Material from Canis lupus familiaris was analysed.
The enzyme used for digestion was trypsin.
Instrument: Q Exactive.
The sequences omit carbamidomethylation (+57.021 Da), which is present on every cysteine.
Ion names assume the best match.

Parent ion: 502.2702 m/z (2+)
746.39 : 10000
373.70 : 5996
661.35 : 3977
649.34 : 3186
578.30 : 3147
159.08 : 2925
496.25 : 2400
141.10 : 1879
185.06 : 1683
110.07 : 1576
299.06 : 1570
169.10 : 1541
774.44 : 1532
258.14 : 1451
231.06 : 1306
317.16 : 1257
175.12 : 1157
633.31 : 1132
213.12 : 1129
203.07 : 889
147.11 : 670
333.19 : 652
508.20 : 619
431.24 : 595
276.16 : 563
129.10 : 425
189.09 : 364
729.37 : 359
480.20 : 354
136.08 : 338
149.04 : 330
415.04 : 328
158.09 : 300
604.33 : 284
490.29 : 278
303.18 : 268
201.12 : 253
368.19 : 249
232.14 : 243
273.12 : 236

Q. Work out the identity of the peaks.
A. 175.12 (y1), 303.18 (y2), 431.24 (y3), 578.30 (y4), 649.34 (y5), 746.39 (y6), 373.70 (y6++), 159.08 (b2), 258.14 (b3), 158.09 (y1-NH3), 729.37 (y6-NH3), 141.10 (int PA-CO), 169.10 (int PA)

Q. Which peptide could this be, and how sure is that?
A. TGVPAFQQR
Probability correct: 0.99
Probable second peptide in the scan: DDLGNTLEK, 2+, precursor 502.75. Ions: 147.11 (y1), 231.06 (b2), 276.16 (y2), 490.29 (y4), 604.33 (y5), 661.35 (y6), 774.44 (y7)